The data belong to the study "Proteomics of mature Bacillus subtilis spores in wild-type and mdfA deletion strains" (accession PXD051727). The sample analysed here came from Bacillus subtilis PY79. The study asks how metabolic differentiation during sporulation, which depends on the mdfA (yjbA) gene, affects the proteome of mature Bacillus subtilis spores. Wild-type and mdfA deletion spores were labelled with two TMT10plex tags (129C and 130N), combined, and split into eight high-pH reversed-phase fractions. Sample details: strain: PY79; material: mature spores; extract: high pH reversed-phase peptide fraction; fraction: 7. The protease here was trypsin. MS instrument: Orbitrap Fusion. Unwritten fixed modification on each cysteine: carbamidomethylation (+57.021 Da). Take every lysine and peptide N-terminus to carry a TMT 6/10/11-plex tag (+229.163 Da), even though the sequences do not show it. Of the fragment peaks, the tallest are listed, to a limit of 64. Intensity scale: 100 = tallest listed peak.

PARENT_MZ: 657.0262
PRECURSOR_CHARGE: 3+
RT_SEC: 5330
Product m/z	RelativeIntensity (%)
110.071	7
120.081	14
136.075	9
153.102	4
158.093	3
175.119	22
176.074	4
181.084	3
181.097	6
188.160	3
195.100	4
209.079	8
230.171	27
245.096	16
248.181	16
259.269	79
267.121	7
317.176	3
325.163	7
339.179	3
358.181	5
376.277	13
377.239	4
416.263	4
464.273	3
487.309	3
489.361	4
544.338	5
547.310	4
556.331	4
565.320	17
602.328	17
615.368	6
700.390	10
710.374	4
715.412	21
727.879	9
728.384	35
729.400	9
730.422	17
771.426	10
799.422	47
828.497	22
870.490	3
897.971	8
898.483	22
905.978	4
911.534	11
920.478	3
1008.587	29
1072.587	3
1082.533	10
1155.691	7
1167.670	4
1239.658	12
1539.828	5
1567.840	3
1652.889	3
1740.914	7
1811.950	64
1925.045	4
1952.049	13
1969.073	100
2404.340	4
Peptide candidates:
- SLGQNFLIDTNILNR + a sodium ion in place of a proton (+21.982 Da) (site open) | 0.40
Fragment matches: imm(F) (120.08); y1-NH3 (158.09); y1 (175.12); tag ion (230.17); b3 (487.31); y9++ (547.31); b4 (615.37); y6 (730.42); b9 (1239.66); b12 (1567.84); y14 (1652.89); p (1969.07)